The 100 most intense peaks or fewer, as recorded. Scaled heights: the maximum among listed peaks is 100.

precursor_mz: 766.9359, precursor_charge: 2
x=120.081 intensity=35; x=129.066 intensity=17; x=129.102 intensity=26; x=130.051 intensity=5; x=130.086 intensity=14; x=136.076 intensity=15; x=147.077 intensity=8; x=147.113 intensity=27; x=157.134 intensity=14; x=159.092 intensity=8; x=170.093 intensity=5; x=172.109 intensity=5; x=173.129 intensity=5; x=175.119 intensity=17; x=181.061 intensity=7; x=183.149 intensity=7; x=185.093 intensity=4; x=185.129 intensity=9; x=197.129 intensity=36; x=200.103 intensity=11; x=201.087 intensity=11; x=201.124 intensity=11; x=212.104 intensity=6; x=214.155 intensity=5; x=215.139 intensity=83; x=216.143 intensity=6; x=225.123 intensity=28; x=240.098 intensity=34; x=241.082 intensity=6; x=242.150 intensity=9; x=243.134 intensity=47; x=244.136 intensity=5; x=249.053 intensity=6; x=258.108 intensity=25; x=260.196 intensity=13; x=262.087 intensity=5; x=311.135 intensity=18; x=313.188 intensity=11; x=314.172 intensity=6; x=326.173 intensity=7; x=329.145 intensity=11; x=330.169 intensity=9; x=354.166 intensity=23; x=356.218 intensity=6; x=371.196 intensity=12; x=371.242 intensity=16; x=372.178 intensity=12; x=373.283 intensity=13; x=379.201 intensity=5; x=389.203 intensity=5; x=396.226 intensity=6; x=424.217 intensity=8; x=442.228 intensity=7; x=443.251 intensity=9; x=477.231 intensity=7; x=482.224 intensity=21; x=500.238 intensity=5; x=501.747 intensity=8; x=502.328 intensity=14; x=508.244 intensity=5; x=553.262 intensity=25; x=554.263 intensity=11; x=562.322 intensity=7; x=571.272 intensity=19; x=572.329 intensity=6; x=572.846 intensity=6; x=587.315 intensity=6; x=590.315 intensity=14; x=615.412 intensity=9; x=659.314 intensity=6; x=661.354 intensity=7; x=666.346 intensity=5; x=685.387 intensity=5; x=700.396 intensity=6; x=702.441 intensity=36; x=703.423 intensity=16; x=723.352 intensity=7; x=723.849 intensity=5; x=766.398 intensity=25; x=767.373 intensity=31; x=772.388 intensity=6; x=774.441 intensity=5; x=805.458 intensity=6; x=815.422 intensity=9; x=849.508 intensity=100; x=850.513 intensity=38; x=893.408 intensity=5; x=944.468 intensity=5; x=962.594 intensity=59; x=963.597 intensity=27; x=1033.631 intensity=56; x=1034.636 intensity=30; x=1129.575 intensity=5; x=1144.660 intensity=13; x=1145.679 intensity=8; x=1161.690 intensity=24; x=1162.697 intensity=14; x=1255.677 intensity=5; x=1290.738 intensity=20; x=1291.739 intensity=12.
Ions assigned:
| m/z | ion |
|---|---|
| 120.081 | imm F |
| 129.102 | y1-H2O |
| 130.086 | y1-NH3 |
| 147.113 | y1 |
| 157.134 | internal-AI-CO |
| 172.109 | internal-QA-CO |
| 173.129 | internal-SL-CO |
| 185.129 | internal-AI |
| 200.103 | internal-QA |
| 201.124 | internal-SL |
| 215.139 | a2 |
| 216.143 | a2 isotope |
| 225.123 | b2-H2O |
| 240.098 | internal-EQ-H2O |
| 243.134 | b2 |
| 244.136 | b2 isotope |
| 258.108 | internal-EQ |
| 260.196 | y2 |
| 311.135 | internal-EQA-H2O |
| 313.188 | internal-QAI |
| 329.145 | internal-EQA |
| 330.169 | internal-SLE |
| 354.166 | b3-H2O |
| 356.218 | internal-LEL |
| 371.196 | internal-LEQ |
| 372.178 | b3 |
| 373.283 | y3 |
| 442.228 | internal-LEQA |
| 443.251 | internal-SLEL |
| 482.224 | b4-H2O |
| 500.238 | b4 |
| 502.328 | y4 |
| 553.262 | b5-H2O |
| 554.263 | b5-H2O isotope |
| 571.272 | b5 |
| 615.412 | y5 |
| 666.346 | b6-H2O |
| 702.441 | y6 |
| 849.508 | y7 |
| 850.513 | y7 isotope |
| 962.594 | y8 |
| 963.597 | y8 isotope |
| 1033.631 | y9 |
| 1034.636 | y9 isotope |
| 1144.660 | y10-NH3 |
| 1161.690 | y10 |
| 1162.697 | y10 isotope |
| 1255.677 | b11-H2O |
| 1290.738 | y11 |
| 1291.739 | y11 isotope |
Possible sequences:
#1 ELEQAIFSLELLK, 99%
Theoretical neutral mass: 1531.8498 Da
Precursor mass error: +4.9 ppm
Share of listed intensity explained: 71%
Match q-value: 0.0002
Neutral mass: 1531.857 Da

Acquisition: Digestion enzyme: trypsin. The method of fragmentation was HCD.